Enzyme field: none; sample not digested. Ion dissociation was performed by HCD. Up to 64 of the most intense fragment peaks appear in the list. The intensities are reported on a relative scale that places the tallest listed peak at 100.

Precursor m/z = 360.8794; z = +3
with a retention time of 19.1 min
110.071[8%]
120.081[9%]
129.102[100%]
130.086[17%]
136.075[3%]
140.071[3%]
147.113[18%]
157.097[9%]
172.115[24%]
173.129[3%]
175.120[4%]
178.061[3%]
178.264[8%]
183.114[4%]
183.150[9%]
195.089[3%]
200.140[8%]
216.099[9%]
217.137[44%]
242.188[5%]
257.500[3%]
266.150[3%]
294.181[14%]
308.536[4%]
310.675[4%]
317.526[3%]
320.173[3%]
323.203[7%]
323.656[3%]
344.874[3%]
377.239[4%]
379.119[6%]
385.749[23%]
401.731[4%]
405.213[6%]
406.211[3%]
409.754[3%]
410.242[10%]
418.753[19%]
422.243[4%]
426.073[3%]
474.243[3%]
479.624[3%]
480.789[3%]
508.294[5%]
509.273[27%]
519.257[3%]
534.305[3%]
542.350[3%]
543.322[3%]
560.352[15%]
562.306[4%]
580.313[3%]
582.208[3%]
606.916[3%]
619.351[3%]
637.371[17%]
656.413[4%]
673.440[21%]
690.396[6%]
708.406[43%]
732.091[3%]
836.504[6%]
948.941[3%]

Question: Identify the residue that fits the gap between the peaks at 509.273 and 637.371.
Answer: The gap amounts to 128.098; the matching residue is lysine (K) at residue mass 128.095.

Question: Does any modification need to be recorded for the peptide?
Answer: None.

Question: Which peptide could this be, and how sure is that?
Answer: MIKAKSQFK
Reliability: 99%

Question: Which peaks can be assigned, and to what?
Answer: immonium F 120.08; y1-H2O 129.10; y1-NH3 130.09; y1 147.11; KA internal 200.14; SQ internal 216.10; a2 217.14; IK internal 242.19; y2 294.18; y5-NH3++ 310.68; y3-NH3 405.21; y7-H2O++ 409.75; y7-NH3++ 410.24; y7++ 418.75; y3 422.24; y4 509.27; y5-H2O 619.35; y5 637.37; y6-H2O 690.40; y6 708.41; y7 836.50

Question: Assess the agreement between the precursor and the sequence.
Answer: Taking 360.8793 as the calculated m/z, the error equals +0.2 ppm.

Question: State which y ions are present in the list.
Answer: y1, y2, y3, y4, y5, y6 and y7.

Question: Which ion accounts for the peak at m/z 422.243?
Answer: The signal at m/z 422.243 is annotated y3: the last 3 residues (QFK), charge 1+.

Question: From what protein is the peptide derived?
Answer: AP-1 complex subunit mu-1 (AP1M1, Q9BXS5), residues 294 to 302.